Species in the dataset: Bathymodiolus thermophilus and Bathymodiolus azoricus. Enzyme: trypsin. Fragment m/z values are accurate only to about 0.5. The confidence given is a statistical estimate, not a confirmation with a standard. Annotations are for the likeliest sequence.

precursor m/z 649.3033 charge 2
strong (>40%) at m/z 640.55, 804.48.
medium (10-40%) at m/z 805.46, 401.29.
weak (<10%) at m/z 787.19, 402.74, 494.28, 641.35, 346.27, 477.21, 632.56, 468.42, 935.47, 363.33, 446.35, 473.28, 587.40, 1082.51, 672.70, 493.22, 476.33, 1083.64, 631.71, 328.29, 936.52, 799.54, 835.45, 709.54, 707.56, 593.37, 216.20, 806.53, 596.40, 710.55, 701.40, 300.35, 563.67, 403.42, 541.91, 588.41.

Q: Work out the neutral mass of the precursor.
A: Multiplying (m/z − 1.00728) by 2 gives a neutral mass of 1296.592 Da.

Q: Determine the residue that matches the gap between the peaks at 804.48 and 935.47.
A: Gap 130.99: methionine (M), residue mass 131.04.

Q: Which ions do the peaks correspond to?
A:
446.35,y4
804.48,y7 +PNF
402.74,y7 2+
935.47,y8 +M
468.42,y8 2+
1082.51,y9 +F
216.20,b2 +QS
363.33,b3 +F
494.28,b4 +M
346.27,b3-NH3
476.33,b4-H2O
477.21,b4-NH3
835.45,b7-NH3
640.55,parent-H2O 2+
805.46,y7 13C
936.52,y8 13C

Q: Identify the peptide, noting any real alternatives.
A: QSFMPNFNQGK (confidence 0.99)

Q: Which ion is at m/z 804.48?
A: The peak at m/z 804.48 is y7: the last 7 residues (PNFNQGK), charge 1+.